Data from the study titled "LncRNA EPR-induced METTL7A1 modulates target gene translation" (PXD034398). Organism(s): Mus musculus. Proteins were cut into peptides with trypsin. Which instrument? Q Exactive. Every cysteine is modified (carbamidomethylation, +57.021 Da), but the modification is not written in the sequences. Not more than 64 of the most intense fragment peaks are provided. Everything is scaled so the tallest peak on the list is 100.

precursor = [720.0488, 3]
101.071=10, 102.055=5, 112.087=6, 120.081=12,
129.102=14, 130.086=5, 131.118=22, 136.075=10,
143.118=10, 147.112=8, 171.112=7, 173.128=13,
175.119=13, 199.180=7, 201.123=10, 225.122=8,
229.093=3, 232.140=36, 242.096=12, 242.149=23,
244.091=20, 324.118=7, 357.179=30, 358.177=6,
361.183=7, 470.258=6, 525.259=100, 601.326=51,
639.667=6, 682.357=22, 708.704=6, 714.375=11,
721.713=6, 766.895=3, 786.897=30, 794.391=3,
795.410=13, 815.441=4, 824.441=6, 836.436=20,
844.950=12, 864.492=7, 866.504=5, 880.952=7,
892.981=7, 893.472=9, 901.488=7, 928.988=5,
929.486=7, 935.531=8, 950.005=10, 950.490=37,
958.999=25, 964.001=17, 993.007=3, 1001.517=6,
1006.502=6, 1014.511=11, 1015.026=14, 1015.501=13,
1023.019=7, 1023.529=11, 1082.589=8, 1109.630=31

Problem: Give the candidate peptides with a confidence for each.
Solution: IQDIVGVLRDFGAQREEGR, 0.99

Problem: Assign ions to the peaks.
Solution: [(175.119, "y1"), (232.140, "y2"), (361.183, "y3"), (525.259, "y9++"), (766.895, "y13++"), (795.410, "y14++"), (844.950, "y15++"), (901.488, "y16++"), (601.326, "y16+++"), (958.999, "y17++"), (639.667, "y17+++"), (1023.019, "y18++"), (682.357, "y18+++"), (242.149, "b2"), (357.179, "b3"), (470.258, "b4"), (1109.630, "b10"), (964.001, "b17++"), (786.897, "y14-NH3++"), (836.436, "y15-NH3++"), (892.981, "y16-NH3++"), (950.005, "y17-H2O++"), (950.490, "y17-NH3++"), (1014.511, "y18-NH3++"), (225.122, "b2-NH3"), (714.375, "p-NH3+++"), (244.091, "QD internal"), (101.071, "Imm-Q"), (102.055, "Imm-E"), (112.087, "Imm-R-NH3"), (120.081, "Imm-F"), (1023.529, "y18++ 13C")]